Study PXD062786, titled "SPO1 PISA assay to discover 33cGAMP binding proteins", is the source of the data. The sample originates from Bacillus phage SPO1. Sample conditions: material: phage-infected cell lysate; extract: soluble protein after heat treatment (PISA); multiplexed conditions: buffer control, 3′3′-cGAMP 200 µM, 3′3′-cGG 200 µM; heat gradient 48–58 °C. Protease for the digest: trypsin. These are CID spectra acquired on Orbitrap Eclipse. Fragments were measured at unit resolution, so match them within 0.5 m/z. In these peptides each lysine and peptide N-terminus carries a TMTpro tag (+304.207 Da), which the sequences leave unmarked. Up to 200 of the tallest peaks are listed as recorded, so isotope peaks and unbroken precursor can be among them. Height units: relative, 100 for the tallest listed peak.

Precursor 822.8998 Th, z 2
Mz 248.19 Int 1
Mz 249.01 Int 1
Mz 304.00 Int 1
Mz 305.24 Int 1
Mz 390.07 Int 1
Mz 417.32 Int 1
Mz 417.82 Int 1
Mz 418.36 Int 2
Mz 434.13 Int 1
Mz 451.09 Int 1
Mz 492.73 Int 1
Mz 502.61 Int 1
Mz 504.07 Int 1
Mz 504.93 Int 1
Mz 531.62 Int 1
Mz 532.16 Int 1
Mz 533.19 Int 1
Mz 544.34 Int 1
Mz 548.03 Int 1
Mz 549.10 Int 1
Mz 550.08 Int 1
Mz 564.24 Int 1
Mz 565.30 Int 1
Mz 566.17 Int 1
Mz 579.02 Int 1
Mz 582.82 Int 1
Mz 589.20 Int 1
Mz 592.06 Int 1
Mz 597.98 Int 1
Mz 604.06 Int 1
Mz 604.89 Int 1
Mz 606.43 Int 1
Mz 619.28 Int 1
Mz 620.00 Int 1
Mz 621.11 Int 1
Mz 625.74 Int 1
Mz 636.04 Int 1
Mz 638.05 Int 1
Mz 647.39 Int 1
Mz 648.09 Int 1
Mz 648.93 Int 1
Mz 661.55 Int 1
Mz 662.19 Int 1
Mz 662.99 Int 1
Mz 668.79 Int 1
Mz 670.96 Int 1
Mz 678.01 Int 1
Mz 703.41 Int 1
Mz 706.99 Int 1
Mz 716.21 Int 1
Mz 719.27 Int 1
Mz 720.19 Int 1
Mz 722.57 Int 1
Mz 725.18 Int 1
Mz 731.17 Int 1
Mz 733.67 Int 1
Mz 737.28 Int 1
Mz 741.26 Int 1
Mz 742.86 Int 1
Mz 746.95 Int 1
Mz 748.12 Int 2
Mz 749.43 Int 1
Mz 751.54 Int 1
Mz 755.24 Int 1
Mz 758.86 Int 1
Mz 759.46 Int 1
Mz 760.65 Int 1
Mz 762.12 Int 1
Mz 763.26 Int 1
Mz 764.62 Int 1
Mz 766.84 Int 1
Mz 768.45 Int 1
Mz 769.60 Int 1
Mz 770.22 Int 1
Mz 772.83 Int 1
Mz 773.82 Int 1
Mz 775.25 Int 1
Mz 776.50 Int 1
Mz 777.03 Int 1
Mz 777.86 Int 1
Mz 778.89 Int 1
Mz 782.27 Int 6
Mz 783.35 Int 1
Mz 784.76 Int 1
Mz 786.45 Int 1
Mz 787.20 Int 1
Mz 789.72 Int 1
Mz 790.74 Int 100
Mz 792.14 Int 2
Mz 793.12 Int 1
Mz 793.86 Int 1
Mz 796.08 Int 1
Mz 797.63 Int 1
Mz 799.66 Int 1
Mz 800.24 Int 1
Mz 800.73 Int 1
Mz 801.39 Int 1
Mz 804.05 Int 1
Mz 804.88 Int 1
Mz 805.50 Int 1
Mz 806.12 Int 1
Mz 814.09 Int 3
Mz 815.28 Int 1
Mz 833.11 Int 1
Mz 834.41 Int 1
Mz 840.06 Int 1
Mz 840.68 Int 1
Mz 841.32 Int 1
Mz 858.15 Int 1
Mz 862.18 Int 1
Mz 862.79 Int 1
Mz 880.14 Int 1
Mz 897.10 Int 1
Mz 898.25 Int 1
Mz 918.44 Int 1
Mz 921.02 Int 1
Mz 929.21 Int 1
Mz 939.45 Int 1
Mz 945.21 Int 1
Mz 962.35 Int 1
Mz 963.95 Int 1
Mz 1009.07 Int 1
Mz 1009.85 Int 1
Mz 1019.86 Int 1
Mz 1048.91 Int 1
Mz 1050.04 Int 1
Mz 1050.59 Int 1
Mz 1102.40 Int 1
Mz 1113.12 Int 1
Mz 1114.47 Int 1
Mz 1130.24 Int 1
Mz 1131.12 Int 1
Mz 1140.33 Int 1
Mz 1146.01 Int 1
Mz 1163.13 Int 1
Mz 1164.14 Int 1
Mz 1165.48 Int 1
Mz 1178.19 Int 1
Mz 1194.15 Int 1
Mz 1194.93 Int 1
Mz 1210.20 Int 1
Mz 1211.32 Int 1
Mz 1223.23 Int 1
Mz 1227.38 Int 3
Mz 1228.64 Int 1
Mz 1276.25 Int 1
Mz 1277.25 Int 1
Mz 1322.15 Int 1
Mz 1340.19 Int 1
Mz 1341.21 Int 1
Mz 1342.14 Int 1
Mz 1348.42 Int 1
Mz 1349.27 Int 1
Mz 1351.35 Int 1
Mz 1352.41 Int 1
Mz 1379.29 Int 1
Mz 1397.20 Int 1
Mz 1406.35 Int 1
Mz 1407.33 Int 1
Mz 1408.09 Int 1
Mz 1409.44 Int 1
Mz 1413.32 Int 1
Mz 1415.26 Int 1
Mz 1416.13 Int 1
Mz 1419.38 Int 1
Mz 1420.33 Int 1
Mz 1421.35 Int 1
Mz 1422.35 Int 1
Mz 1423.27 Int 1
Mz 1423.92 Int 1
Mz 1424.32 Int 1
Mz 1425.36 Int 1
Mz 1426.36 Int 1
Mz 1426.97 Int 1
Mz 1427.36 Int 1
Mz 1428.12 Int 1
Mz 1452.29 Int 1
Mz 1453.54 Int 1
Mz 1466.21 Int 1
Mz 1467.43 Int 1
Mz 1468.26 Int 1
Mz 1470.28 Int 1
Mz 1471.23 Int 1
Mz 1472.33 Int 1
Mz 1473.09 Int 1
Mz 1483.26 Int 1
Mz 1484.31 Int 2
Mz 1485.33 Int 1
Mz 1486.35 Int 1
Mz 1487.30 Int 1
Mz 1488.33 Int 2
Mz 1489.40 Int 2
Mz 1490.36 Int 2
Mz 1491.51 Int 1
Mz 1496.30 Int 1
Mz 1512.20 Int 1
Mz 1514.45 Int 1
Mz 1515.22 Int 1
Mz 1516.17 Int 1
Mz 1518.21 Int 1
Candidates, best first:
1. INSENM[Oxidation]GQFER	probable, 90%
Elemental formula: C62[13C]7H110N18[15N]2O24S
Precursor mass error: -2.9 ppm
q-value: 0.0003
Measured neutral mass: 1643.785 Da
Residues whose order the peaks leave open: N2-E4, N5-R11
Assigned peaks: 1227.38 y10+; 418.36 b1+; 748.12 b4+